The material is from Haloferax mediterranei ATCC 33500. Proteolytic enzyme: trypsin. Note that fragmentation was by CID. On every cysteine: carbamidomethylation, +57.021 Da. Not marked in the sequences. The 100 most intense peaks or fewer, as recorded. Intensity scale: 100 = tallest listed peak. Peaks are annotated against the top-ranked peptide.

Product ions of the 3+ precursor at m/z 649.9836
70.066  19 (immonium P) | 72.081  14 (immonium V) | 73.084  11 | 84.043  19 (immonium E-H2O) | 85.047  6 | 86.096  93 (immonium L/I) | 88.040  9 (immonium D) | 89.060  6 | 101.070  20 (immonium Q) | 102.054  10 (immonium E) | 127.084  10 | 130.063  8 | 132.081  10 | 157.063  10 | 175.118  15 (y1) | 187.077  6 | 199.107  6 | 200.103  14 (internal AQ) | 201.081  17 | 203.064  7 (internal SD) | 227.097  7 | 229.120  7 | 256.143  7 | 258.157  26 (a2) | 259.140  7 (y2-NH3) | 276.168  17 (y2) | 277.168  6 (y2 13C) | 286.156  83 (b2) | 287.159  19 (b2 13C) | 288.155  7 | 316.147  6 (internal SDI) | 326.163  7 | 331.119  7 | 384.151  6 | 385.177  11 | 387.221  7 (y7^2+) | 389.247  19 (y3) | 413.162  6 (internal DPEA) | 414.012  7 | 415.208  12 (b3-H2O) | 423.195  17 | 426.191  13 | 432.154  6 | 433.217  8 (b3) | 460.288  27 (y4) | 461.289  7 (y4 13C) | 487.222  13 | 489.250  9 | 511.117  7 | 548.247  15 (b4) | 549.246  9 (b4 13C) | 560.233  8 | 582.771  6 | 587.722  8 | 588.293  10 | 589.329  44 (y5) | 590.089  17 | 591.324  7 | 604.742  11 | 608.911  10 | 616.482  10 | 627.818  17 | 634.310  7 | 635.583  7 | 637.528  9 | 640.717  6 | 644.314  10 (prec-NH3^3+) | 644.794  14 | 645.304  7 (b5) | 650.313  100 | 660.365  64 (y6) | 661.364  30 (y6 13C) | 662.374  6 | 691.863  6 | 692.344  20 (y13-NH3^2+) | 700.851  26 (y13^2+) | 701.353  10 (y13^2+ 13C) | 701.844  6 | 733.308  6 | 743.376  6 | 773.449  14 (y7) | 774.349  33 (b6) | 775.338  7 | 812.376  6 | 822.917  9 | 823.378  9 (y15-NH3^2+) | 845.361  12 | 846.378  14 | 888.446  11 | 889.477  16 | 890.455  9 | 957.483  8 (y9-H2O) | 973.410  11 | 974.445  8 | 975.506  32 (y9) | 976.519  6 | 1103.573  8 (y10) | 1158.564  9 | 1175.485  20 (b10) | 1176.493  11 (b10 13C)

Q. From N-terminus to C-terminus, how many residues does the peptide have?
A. Residue count: 17.

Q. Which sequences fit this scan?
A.
1) VWFDPEAQSDIAEAITR (99%)